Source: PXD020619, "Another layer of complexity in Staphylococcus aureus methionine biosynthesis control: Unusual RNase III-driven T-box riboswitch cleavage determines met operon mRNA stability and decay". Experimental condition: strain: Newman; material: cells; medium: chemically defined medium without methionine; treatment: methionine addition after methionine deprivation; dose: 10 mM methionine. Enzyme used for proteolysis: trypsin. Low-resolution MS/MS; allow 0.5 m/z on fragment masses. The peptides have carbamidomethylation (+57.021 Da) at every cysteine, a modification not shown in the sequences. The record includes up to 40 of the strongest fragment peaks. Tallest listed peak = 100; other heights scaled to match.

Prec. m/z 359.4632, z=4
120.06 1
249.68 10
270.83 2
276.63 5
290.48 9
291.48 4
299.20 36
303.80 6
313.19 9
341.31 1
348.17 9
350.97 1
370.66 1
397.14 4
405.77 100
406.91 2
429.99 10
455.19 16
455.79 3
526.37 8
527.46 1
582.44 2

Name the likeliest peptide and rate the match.
- FK(+8)ELVDLFNK(+8)R(+10) - 0.99

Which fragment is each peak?
303.80 y7³⁺; 313.19 b5²⁺; 348.17 y5²⁺; 405.77 y6²⁺; 429.99 y10³⁺; 455.19 y7²⁺; 526.37 b4; 527.46 b4 isotope